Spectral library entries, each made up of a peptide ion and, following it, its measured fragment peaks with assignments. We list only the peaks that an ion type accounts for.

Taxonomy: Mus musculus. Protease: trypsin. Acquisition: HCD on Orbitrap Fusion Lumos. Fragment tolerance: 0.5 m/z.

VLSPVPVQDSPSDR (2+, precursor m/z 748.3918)
1000.51 : 100 y9
501.06 : 64 y9++
1001.52 : 60 y9 isotope
185.02 : 33 a2
1196.66 : 22 y11
213.17 : 22 b2
561.31 : 21 y5
1197.63 : 20 y11 isotope
804.43 : 16 y7
1283.70 : 15 y12
1284.68 : 14 y12 isotope
300.15 : 9 b3
175.16 : 9 y1
805.38 : 8 y7 isotope
676.35 : 7 y6
1099.71 : 6 y10
562.28 : 6 y5 isotope
474.38 : 6 y4
397.26 : 6 b4
642.33 : 6 y12++
598.87 : 5 y11++
903.48 : 5 y8
1100.56 : 5 y10 isotope
496.35 : 3 b5
677.38 : 3 y6 isotope
290.14 : 3 y2
282.19 : 3 b3-H2O
787.38 : 2 y7-NH3
Confidence: 99%